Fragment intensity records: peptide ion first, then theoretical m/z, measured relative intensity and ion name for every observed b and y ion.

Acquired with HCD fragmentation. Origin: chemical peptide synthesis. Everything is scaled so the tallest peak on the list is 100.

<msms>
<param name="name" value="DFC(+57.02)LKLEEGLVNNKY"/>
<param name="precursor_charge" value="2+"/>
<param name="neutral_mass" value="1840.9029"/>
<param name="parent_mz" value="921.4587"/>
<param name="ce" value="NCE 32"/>
<mz>182.08 263.10 310.18 423.13 424.22 536.22 538.26 546.76 589.81 637.33 653.85 664.31 710.40 750.41 777.40 790.41 807.44 863.95 906.44 936.48 1035.48 1065.52 1092.50 1178.61 1205.59 1304.66 1306.70 1418.70</mz>
<intensity>3 19 34 100 17 17 30 3 1 14 4 5 2 4 29 11 12 3 15 10 7 12 9 20 9 5 9 2</intensity>
<ann>"y1" "b2" "y2" "b3" "y3" "b4" "y4" "b9++" "y10++" "y5" "y11++" "b5" "y12++" "y6" "b6" "y13++" "y7" "y14++" "b7" "y8" "b8" "y9" "b9" "y10" "b10" "b11" "y11" "b12"</ann>
</msms>

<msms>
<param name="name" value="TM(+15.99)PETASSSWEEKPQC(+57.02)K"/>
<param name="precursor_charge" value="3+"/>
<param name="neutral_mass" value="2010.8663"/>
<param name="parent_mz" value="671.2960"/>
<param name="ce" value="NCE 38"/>
<mz>147.11 249.09 307.14 459.72 532.25 639.79 660.35 683.31 769.35 789.39 882.40 918.43 1104.51 1191.55 1278.58 1365.61 1436.65</mz>
<intensity>14 34 46 2 100 2 27 3 6 19 3 19 12 9 4 7 2</intensity>
<ann>"y1" "b2" "y2" "y7++" "y4" "y10++" "y5" "y11++" "y13++" "y6" "y15++" "y7" "y8" "y9" "y10" "y11" "y12"</ann>
</msms>

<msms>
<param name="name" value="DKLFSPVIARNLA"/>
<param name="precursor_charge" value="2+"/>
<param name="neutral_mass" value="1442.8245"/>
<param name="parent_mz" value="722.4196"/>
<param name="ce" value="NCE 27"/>
<mz>244.13 357.21 473.28 504.28 544.32 591.31 657.40 664.91 677.90 756.47 853.53 940.56 1087.63 1200.71</mz>
<intensity>38 42 4 35 15 23 12 15 15 4 100 73 65 27</intensity>
<ann>"b2" "b3" "y4" "b4" "y5" "b5" "y6" "y12++" "b12++" "y7" "y8" "y9" "y10" "y11"</ann>
</msms>

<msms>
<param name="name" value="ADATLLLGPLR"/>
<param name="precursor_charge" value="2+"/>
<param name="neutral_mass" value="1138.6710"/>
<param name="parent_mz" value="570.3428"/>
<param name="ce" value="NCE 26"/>
<mz>175.12 187.07 258.11 359.16 385.26 391.27 442.28 472.24 555.36 585.32 668.45 698.41 755.43 781.53 882.58 953.61</mz>
<intensity>3 7 7 12 15 1 100 14 60 21 56 9 2 25 13 6</intensity>
<ann>"y1" "b2" "b3" "b4" "y3" "y7++" "y4" "b5" "y5" "b6" "y6" "b7" "b8" "y7" "y8" "y9"</ann>
</msms>

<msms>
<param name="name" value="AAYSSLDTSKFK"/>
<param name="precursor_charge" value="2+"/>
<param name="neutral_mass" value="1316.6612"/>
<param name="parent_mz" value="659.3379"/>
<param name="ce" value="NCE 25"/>
<mz>143.08 147.11 294.18 306.14 393.18 422.28 463.25 480.21 506.77 509.31 588.30 593.29 610.36 623.82 708.32 725.38 809.37 838.47 925.50 1012.53 1024.49 1171.56 1175.59</mz>
<intensity>12 7 11 18 9 3 5 2 20 5 100 2 19 20 5 31 1 21 44 68 3 5 22</intensity>
<ann>"b2" "y1" "y2" "b3" "b4" "y3" "y8++" "b5" "y9++" "y4" "y10++" "b6" "y5" "y11++" "b7" "y6" "b8" "y7" "y8" "y9" "b10" "b11" "y10"</ann>
</msms>